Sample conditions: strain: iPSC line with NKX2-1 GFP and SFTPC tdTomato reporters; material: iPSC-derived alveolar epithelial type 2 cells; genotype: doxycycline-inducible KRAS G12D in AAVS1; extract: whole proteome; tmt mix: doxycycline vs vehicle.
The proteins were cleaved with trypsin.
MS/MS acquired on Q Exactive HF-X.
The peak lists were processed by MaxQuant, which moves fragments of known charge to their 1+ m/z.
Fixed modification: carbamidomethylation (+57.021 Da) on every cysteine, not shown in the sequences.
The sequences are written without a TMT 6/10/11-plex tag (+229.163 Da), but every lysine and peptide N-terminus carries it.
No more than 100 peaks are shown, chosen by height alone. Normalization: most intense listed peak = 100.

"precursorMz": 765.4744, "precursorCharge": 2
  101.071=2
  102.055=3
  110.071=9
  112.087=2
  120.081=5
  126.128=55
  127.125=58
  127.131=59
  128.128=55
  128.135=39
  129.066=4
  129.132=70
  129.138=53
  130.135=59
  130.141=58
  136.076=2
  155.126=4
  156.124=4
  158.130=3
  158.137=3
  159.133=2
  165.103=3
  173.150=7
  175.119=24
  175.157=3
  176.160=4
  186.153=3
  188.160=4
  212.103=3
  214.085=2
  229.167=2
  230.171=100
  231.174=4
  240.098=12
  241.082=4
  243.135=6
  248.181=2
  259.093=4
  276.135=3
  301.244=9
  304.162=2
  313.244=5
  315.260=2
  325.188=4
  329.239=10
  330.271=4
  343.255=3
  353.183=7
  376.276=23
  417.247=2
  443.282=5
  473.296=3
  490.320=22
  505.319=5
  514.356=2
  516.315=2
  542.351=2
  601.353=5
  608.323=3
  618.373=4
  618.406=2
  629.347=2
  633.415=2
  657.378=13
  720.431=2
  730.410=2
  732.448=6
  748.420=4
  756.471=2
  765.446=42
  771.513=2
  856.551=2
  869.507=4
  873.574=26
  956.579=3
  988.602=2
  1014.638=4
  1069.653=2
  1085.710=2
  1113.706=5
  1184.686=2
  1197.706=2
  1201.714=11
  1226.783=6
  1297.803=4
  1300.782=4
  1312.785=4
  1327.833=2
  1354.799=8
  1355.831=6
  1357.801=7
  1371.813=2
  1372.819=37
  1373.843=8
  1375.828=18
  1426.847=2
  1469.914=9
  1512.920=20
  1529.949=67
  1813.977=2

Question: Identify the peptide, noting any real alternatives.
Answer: {"VNVDKVLER": 0.99}

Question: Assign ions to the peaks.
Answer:
mz,ion
175.12,y1
304.16,y2
417.25,y3
516.32,y4
873.57,y5
988.60,y6
1201.71,y8
329.24,b1
443.28,b2
542.35,b3
657.38,b4
1014.64,b5
1113.71,b6
1226.78,b7
1355.83,b8
856.55,y5-NH3
1069.65,y7-H2O
1184.69,y8-NH3
301.24,a1
514.36,a3
1085.71,a6
1327.83,a8
756.47,p-H2O++
1529.95,p
102.06,imm(E)
112.09,imm(R-NH3)
230.17,tag ion
126.13,tag reporter
127.13,tag reporter
127.13,tag reporter
128.13,tag reporter
128.14,tag reporter
129.13,tag reporter
129.14,tag reporter
130.14,tag reporter
130.14,tag reporter
231.17,tag ion 13C

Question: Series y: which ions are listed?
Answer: y1, y2, y3, y4, y5, y6 and y8.

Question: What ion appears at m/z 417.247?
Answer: The m/z 417.247 peak is y3, meaning the last 3 residues (LER), charge 1+.

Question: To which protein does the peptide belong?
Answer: Vesicle-associated membrane protein 1 (VAMP1, P23763), residues 50 to 58; it is shared, with other genes numbering 2.